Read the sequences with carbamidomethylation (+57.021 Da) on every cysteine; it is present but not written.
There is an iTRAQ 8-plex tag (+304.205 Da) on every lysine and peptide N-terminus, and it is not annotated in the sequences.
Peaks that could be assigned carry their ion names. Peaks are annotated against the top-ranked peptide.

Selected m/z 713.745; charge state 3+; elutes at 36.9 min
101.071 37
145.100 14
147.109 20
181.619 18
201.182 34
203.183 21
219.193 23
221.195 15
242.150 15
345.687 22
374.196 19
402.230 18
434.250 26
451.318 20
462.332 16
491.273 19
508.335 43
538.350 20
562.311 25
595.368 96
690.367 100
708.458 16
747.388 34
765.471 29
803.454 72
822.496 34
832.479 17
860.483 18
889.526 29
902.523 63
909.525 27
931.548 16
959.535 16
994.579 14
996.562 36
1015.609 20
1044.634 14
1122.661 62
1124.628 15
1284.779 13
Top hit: not identified
Observed mass: 2138.213 Da

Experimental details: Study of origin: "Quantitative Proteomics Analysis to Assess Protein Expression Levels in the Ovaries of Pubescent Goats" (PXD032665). The sample was taken from Capra hircus. Conditions of this sample: strain: Anhui white goat; material: ovary; itraq mix: prepubertal and pubertal ovaries. Protein cleavage by trypsin. Data were collected on Q Exactive HF.